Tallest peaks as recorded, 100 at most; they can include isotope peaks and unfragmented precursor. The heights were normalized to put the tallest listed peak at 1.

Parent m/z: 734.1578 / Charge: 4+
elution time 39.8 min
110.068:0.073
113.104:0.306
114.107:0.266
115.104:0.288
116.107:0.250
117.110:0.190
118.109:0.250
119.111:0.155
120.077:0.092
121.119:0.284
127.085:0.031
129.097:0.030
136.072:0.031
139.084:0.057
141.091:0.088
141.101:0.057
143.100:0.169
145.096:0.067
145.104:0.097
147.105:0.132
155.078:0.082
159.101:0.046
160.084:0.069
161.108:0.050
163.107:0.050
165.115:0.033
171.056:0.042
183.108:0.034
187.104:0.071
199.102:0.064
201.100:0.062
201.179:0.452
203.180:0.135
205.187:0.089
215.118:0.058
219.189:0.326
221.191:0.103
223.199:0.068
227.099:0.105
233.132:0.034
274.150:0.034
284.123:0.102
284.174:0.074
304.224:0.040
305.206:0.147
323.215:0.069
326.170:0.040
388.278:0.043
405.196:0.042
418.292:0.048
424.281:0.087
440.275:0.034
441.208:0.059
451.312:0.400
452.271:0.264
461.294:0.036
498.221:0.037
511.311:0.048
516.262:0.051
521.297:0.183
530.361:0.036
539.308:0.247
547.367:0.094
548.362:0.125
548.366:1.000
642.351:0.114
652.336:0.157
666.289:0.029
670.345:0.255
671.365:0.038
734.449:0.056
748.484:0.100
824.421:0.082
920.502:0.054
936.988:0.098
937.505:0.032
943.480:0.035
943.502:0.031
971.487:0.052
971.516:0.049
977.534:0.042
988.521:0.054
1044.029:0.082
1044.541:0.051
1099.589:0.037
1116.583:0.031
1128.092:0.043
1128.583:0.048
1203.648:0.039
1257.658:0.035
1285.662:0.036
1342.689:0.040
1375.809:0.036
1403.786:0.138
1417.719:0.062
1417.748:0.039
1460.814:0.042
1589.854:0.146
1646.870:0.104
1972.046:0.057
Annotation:
mz,ion
451.31,y1 +K(itraq8)
548.37,y2 +P
748.48,y4 +SL
424.28,y5²⁺ +V
452.27,b1 +(itraq8)-F
539.31,b2 +S
670.35,b3 +M
824.42,b5 +PG
971.49,b6 +F
1403.79,b7 +K(itraq8)
1460.81,b8 +G
1589.85,b9 +E
1646.87,b10 +G
936.99,b12²⁺ +PE
1972.05,b13 +V
1044.03,b14²⁺ +D
521.30,b2-H2O
652.34,b3-H2O
977.53,b13-H2O²⁺
1128.09,b16-H2O²⁺
511.31,a2
642.35,a3
187.10,int. VS
227.10,int. PE
284.12,int. EGP
326.17,int. PEV
734.45,int. PGFK(itraq8)
920.50,int. PGFK(itraq8)GE
113.10,reporter ion
114.11,reporter ion
115.10,reporter ion
116.11,reporter ion
117.11,reporter ion
118.11,reporter ion
119.11,reporter ion
121.12,reporter ion
Rank 1: (itraq8)-FSMPGFK(itraq8)GEGPEVDVSLPK(itraq8)
Confidence in the match: secure
Not ruled out: none
Modifications: an iTRAQ 8-plex tag on the N-terminus, an iTRAQ 8-plex tag on K7 and an iTRAQ 8-plex tag on K19
Theoretical neutral mass: 2932.6136 Da
Backbone bonds with an ion: 15 of 18
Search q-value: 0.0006
From protein: AHNAK nucleoprotein (Ahnak, E9Q616)
Organism: Mus musculus

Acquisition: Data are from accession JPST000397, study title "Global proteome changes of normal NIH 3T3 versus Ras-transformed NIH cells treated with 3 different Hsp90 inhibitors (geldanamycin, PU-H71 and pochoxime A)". organism=Mus musculus. Protease: trypsin. MS/MS acquired on TripleTOF 5600.